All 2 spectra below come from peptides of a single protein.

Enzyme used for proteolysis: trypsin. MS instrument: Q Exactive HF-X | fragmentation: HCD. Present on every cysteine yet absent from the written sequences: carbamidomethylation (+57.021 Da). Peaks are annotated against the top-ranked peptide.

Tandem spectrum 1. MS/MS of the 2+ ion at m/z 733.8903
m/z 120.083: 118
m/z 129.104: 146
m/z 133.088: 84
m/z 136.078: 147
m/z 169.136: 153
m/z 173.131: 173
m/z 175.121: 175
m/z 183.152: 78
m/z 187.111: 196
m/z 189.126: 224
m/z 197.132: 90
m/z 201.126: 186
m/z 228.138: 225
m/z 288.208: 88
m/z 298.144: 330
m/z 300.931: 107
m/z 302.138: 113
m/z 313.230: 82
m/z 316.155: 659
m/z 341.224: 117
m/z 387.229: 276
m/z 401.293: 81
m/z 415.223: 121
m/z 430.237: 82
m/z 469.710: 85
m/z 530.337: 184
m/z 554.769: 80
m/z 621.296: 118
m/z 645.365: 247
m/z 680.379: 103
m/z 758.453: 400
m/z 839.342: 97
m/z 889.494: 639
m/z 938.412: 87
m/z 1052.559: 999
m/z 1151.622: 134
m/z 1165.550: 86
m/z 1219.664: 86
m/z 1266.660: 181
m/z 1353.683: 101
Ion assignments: Imm-Y at 136.078, a2 at 173.131, y1 at 175.121, b2 at 201.126, y2 at 288.208, b3-H2O at 298.144, int. SDV at 302.138, b3 at 316.155, a4 at 387.229, y3 at 401.293, b4 at 415.223, y4 at 530.337, y5 at 645.365, y6 at 758.453, y7 at 889.494, y8 at 1052.559, y9 at 1151.622, y10 at 1266.660, y11 at 1353.683
Possible peptides:
1) LSDVYMIN[+0.9840]ELLR, probability 0.99

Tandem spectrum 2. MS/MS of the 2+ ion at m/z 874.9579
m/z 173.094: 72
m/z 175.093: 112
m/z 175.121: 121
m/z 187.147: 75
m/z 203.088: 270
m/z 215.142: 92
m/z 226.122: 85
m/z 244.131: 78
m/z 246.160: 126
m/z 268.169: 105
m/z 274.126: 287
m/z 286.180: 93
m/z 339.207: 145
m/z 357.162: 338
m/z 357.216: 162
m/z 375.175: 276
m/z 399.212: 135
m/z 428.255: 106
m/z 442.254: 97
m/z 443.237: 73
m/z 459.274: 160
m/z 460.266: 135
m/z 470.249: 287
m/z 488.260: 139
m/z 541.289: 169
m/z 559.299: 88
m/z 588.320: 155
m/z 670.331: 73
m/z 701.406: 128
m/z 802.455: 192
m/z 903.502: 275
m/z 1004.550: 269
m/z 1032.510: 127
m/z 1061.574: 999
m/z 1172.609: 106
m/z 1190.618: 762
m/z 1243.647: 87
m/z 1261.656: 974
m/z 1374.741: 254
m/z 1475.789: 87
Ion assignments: int. AT at 173.094, a2 at 175.093, y1 at 175.121, int. TL-CO at 187.147, b2 at 203.088, int. TL at 215.142, int. AAT-H2O at 226.122, int. AAT at 244.131, y2 at 246.160, int. ATL-H2O at 268.169, b3 at 274.126, int. ATL at 286.180, b4-H2O at 357.162, int. AATL at 357.216, b4 at 375.175, y4 at 459.274, a5 at 460.266, b5-H2O at 470.249, b5 at 488.260, b6-H2O at 541.289, b6 at 559.299, y5 at 588.320, b7-H2O at 670.331, y6 at 701.406, y7 at 802.455, y8 at 903.502, y9 at 1004.550, y10 at 1061.574, y11-H2O at 1172.609, y11 at 1190.618, y12-H2O at 1243.647, y12 at 1261.656, y13 at 1374.741, y14 at 1475.789
Possible peptides:
1) MAATLAEGTTTLENVAR, probability 0.99

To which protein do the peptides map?
UDP-N-acetylglucosamine 1-carboxyvinyltransferase (murA, A0A1D2JY01, Brochothrix thermosphacta).

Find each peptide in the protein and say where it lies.
LSDVYMINELLR (48-59), MAATLAEGTTTLENVAR (172-188).

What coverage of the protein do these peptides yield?
The peptides cover 29 of the 433 residues, i.e. 7%.